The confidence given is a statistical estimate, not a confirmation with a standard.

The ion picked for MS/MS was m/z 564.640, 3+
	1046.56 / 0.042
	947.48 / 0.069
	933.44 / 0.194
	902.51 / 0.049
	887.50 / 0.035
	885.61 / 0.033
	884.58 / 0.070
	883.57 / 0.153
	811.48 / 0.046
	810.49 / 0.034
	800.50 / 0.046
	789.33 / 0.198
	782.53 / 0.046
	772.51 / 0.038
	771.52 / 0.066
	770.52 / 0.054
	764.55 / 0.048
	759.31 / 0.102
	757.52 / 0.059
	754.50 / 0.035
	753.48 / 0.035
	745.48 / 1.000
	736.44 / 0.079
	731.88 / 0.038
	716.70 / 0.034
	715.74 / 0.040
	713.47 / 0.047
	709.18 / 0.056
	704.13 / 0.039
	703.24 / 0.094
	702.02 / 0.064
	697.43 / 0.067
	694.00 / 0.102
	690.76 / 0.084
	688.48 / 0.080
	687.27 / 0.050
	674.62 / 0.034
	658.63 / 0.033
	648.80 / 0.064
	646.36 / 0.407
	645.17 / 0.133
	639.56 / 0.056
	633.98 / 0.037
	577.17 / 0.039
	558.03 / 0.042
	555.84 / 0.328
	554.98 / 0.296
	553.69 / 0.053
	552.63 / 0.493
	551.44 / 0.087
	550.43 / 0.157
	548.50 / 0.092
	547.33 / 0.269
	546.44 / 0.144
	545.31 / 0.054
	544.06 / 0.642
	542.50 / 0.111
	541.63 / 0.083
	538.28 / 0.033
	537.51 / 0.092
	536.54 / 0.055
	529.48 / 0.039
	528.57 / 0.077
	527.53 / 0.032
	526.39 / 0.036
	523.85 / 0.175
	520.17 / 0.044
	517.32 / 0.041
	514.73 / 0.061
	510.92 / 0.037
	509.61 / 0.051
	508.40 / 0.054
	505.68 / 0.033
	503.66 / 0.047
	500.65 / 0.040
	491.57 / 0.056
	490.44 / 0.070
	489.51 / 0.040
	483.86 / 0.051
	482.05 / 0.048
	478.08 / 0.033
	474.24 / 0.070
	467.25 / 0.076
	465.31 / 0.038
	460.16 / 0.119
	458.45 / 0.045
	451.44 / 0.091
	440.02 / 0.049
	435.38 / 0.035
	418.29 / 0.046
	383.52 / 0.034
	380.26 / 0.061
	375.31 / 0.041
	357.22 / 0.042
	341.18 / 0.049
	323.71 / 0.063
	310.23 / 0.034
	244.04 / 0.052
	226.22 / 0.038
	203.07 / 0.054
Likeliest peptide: TTSISKDEAIVEATVK
Confidence: 0.99
Could also be: -
Mods: none
From protein: Uncharacterized lipoprotein YcdA (ycdA, O34538)
Residues: 254-269
Annotation: b2 203.07 | y4 418.29 | b10++ 523.85 | y5 547.33 | y5 13C 548.50 | y12++ 645.17 | y6 646.36 | y14++ 745.48 | y7 759.31 | b9 933.44 | b10 1046.56

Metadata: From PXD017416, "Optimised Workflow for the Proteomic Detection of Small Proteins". Material from Bacillus subtilis subsp. subtilis str. 168 was analysed. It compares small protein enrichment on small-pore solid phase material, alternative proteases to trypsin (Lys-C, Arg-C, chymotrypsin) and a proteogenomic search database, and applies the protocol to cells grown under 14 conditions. Experimental condition: strain: 168 trp+; material: cells (intracellular proteins); extract: Lys-C digest; method: LTQ Orbitrap Elite, CID. The sample was digested using trypsin. Peptide fragmentation: CID. Fragment tolerance: 0.5 m/z.